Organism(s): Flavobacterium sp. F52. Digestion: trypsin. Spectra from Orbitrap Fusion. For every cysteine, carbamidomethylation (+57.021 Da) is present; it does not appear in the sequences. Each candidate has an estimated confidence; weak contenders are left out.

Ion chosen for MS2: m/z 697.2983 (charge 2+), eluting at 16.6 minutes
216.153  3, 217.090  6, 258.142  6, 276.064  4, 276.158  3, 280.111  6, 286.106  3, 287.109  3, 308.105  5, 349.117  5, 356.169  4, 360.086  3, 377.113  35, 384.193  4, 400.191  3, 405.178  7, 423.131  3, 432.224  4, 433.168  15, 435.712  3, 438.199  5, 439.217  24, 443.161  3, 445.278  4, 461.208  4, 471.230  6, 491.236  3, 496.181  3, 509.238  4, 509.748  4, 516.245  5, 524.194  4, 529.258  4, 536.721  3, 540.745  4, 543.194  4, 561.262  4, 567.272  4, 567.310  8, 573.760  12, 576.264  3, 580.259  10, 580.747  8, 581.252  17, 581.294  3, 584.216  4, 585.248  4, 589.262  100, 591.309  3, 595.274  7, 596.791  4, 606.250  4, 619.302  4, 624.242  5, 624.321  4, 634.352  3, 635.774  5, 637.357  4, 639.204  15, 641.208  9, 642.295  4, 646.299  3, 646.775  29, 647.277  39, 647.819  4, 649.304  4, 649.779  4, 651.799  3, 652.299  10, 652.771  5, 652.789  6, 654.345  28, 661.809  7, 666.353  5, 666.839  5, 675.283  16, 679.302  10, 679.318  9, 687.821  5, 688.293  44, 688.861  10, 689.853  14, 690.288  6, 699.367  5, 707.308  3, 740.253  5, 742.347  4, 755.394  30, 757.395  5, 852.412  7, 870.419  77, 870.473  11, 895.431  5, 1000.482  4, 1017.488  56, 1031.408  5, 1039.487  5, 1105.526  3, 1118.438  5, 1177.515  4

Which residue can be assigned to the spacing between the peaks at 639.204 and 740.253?
Subtraction gives 101.049, which matches the residue mass of threonine (T) (101.048).

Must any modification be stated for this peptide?
No modification to report.

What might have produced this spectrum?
{"TDCFDTSKYEK": "99%"}

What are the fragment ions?
258.142,y2-H2O
276.064,internal DC
276.158,y2
280.111,internal CF-CO
308.105,internal CF
349.117,a3
377.113,b3
423.131,internal DCF
435.712,y7++
439.217,y3
509.238,y8++
567.310,y4
580.259,y9-H2O++
580.747,y9-NH3++
589.262,y9++
624.242,b10++
639.204,b5
646.775,y10++
647.277,y10++ iso1
654.345,y5
688.293,precursor-H2O++
740.253,b6
755.394,y6
852.412,y7-H2O
870.419,y7
1017.488,y8
1118.438,b9
1177.515,y9

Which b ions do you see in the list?
b3, b5, b6, b9 and b10.

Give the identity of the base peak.
The peak at m/z 589.262 is the ion y9++, which here means the last 9 residues (CFDTSKYEK), charge 2+.